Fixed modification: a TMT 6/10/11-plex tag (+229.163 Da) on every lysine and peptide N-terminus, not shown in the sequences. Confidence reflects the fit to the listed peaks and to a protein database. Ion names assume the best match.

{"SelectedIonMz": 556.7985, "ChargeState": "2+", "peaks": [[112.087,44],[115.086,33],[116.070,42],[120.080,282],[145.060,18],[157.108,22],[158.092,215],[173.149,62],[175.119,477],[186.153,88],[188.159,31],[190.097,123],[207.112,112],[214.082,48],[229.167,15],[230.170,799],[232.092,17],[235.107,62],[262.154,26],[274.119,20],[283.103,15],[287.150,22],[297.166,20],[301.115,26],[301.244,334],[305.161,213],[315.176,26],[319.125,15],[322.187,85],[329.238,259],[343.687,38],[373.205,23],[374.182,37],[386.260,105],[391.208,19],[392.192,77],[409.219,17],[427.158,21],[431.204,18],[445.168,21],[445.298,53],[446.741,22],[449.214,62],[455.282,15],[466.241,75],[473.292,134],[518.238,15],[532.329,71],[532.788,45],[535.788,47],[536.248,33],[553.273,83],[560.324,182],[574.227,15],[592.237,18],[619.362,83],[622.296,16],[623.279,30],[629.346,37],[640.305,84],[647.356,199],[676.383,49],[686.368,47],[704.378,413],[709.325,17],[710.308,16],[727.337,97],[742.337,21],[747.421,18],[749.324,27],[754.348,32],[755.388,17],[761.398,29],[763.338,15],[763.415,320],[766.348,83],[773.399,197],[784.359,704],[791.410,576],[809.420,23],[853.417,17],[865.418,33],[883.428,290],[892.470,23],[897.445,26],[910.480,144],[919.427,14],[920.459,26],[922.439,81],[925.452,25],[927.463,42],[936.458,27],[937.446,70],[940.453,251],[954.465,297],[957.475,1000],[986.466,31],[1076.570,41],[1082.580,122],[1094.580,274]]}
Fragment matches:
mz,ion
112.087,imm. R-NH3
120.080,imm. F
145.060,internal GS
157.108,y1-H2O
158.092,y1-NH3
175.119,y1
207.112,internal SF-CO
214.082,internal GSS-H2O
230.170,whole tag
232.092,internal GSS
235.107,internal SF
301.244,a1
305.161,y2-NH3
319.125,internal GSSS
322.187,y2
329.238,b1
386.260,b2
391.208,y3-H2O
392.192,y3-NH3
409.219,y3
445.298,a3
449.214,y4-NH3
455.282,b3-H2O
466.241,y4
473.292,b3
532.329,a4
536.248,y5-NH3
553.273,y5
560.324,b4
619.362,a5
622.296,y6-H2O
623.279,y6-NH3
629.346,b5-H2O
640.305,y6
647.356,b5
676.383,a6
686.368,b6-H2O
704.378,b6
709.325,y7-H2O
710.308,y7-NH3
727.337,y7
763.415,a7
766.348,y8-H2O
773.399,b7-H2O
784.359,y8
791.410,b7
920.459,b8-H2O
Shortlist:
#1 VGSSSGSFR, 0.99
Monoisotopic mass: 1111.5825 Da | Mass error: -0.0 ppm | Matched intensity: 64% | Bonds covered: 8 of 8 | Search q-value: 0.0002 | Species: Canis lupus | Measured neutral mass: 1111.582 Da | Residues the ladder does not order: none

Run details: The sample was obtained from Canis lupus familiaris. Conditions of this sample: strain: MDCK-II. Proteins were proteolysed with trypsin. The instrument was Orbitrap Fusion Lumos.